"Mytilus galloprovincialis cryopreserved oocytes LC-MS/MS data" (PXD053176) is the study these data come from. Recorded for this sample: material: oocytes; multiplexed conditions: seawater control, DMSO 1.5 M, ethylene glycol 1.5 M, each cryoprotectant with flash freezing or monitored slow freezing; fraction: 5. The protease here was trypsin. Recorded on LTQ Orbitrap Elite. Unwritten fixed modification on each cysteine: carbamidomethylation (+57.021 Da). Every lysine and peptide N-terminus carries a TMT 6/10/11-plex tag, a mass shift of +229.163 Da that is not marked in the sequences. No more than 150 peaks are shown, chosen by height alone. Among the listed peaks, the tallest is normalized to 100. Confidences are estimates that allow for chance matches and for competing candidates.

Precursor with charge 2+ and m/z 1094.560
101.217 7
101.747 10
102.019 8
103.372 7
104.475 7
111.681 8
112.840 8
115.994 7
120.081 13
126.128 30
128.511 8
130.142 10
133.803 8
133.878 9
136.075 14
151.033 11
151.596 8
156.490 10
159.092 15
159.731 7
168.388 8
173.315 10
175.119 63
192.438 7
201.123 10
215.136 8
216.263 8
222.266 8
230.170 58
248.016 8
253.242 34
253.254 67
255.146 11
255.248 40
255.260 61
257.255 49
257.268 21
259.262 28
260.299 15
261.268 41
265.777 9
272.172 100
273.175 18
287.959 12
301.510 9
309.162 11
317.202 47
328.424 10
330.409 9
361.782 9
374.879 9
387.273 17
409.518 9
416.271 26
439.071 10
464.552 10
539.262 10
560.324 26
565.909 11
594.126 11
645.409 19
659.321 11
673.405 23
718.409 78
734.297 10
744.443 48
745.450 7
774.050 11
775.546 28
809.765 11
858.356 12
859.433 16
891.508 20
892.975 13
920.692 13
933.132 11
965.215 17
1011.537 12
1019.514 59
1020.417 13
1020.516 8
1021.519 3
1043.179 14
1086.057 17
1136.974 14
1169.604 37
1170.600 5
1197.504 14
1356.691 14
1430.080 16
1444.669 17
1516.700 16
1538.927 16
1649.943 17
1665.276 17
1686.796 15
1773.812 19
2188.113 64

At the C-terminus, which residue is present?
R, arginine.

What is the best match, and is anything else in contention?
SVSGLAFYDWDTTELVR
Chance of being right: 99%

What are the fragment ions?
718.409 [y6] | 2188.113 [prec] | 175.119 [y1] | 1019.514 [y8] | 230.170 [cleaved tag] | 744.443 [b6] | 317.202 [b1] | 1169.604 [b9] | 126.128 [tag reporter] | 416.271 [b2] | 560.324 [b4] | 673.405 [b5] | 891.508 [b7] | 645.409 [a5] | 1444.669 [y11] | 387.273 [y3] | 159.092 [imm W] | 136.075 [imm Y] | 120.081 [imm F] | 130.142 [tag reporter] | 1020.516 [y8 isotope] | 745.450 [b6 isotope] | 1170.600 [b9 isotope] | 1021.519 [y8 2nd isotope]

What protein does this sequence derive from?
Beta'-coat protein (MGAL_10B047961, A0A8B6CNW7), residues 443 to 459.

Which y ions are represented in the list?
y1, y3, y6, y8 and y11.